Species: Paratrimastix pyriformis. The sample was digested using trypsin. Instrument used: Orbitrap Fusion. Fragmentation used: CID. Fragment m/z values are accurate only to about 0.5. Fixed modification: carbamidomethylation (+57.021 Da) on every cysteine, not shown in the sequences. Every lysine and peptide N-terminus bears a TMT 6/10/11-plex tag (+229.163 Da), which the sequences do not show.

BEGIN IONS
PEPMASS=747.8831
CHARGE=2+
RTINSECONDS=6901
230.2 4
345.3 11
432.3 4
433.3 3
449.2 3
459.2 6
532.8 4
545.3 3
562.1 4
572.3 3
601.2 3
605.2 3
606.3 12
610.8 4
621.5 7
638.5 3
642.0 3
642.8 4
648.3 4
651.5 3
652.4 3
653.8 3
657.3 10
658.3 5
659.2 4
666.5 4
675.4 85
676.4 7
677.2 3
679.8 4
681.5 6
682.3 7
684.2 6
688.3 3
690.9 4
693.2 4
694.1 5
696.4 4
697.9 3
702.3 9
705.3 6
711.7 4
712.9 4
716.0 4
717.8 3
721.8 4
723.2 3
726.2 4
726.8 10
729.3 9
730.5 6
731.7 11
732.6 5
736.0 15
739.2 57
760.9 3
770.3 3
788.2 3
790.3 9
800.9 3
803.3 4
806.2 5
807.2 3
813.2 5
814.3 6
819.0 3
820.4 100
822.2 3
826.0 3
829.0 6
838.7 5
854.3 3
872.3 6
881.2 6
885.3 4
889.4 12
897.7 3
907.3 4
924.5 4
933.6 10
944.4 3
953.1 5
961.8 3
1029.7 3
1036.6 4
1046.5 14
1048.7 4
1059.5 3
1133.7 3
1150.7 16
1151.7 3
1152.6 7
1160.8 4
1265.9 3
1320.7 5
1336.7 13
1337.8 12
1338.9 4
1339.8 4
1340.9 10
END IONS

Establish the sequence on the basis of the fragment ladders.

A neutral mass of 1493.752 Da follows from the precursor at m/z 747.8831 with charge 2+.

Reading from the C-terminal end, the y series starts at water plus a proton (19.018):
y ion 449.2: +430.2 = unidentified residues
y ion 675.4: +226.2 = possibly E + P, or L/I + L/I (order not shown)
y ion 790.3: +114.9 = D
y ion 889.4: +99.1 = V
y ion 1036.6: +147.2 = F
y ion 1150.7: +114.1 = N
Subtracting the last y ion from MH+: 344.1 = D with the terminal +229.16

b series | from N-terminus | start H+ (1.007):
b1 345.3: +344.3 = D with the terminal +229.16
b2 459.2: +113.9 = N
b3 606.3: +147.1 = F
b4 705.3: +99.0 = V
b5 820.4: +115.1 = D
b6 933.6: +113.2 = L/I
b7 1046.5: +112.9 = L/I
b8 1160.8: +114.3 = N
b9 1320.7: +159.9 = C(+57.02)
Subtract the last b ion from the whole peptide (MH+, less water): 156.0 = R

This spectrum was matched to DNFVDILNCR, which has a computed mass of 1493.750 Da. The masses do not tell L from I, so that choice is not read from the ladders.

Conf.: confident, 99%
Peak annotations:
* 820.4 = b5
* 675.4 = y5
* 739.2 = prec-H2O++
* 1150.7 = y9
* 1046.5 = b7
* 889.4 = y7
* 606.3 = b3
* 345.3 = b1
* 933.6 = b6
* 790.3 = y6
* 676.4 = y5 isotope
* 705.3 = b4
* 459.2 = b2
* 1320.7 = b9
* 1160.8 = b8
* 1036.6 = y8
* 449.2 = y3
* 688.3 = b4-NH3
* 545.3 = y4-NH3
* 1151.7 = y9 isotope